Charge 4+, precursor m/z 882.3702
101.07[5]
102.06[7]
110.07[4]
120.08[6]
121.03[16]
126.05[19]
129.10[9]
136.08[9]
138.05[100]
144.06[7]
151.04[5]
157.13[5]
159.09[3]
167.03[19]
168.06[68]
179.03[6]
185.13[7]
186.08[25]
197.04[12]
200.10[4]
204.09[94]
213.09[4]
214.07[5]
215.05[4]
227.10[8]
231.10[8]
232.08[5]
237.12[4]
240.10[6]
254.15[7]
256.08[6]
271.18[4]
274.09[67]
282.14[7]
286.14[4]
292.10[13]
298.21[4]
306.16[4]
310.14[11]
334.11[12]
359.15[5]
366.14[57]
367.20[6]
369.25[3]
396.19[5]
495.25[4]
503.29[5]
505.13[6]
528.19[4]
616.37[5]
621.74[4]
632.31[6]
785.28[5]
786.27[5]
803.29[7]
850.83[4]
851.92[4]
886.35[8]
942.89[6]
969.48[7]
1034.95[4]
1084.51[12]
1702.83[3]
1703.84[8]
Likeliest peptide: unknown
Measured neutral mass: 3525.452 Da

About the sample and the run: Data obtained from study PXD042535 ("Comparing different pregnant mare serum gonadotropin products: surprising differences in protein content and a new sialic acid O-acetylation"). Organism(s): Equus caballus. Sample conditions: material: pregnant mare serum gonadotropin product; product: company A. enzyme=trypsin. Instrument | Q Exactive.